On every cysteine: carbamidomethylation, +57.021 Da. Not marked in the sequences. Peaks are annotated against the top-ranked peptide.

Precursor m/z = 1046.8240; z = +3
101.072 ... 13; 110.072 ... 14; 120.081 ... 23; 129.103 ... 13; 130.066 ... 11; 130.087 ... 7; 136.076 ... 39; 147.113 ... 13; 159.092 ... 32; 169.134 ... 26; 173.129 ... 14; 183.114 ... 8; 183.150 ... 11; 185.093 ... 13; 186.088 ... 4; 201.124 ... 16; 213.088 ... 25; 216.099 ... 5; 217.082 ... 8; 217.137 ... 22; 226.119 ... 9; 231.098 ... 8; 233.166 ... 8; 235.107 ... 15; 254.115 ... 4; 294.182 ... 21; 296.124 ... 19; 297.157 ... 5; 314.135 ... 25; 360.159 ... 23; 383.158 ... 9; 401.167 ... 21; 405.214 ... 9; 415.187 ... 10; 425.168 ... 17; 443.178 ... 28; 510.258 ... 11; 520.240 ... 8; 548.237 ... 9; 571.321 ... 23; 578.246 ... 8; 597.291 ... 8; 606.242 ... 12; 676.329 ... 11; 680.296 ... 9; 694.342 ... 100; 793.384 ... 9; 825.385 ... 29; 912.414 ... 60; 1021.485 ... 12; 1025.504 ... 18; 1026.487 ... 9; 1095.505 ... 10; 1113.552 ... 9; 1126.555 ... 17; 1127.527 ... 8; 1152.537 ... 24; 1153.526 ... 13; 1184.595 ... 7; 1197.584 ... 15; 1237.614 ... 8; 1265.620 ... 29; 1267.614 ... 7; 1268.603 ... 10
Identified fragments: imm(Q) = 101.07, imm(H) = 110.07, imm(F) = 120.08, y1-H2O = 129.10, y1-NH3 = 130.09, imm(Y) = 136.08, y1 = 147.11, int. IS-CO = 173.13, int. IS-H2O = 183.11, int. PS = 185.09, int. IS = 201.12, int. PD = 213.09, int. DT = 217.08, a2 = 217.14, int. TE = 231.10, int. YA = 235.11, y2 = 294.18, int. PDT-H2O = 296.12, int. PDT = 314.14, b3 = 360.16, int. PSSE = 401.17, y3-H2O = 405.21, int. PDTE = 443.18, y4 = 510.26, int. PSSEF = 548.24, y5 = 597.29, int. PDTEY = 606.24, y6-H2O = 676.33, y6 = 694.34, y7 = 825.39, y8 = 912.41, y9 = 1025.50, y10 = 1126.56, b10 = 1152.54, y11 = 1197.58, b11 = 1265.62
Sequences that fit:
1. LMDIDQEHLGIPDTEYAATISMPSSEFK (0.99)
PTMs: none
Theoretical neutral mass: 3137.4573 Da
Precursor error: -2.3 ppm
Explained intensity: 71%
Bonds covered: 13 of 27
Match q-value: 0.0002
Organism: Neurospora crassa

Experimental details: Sample source (organism): Neurospora crassa. Recorded for this sample: strain: FGSC 2489; genotype: wild type; medium: Vogel's salts, pre-grown on 2% sucrose; treatment: cellobiose; dose: 0.5%; time: 2 minute. Enzymatic digestion was performed using trypsin. Source instrument: Q Exactive.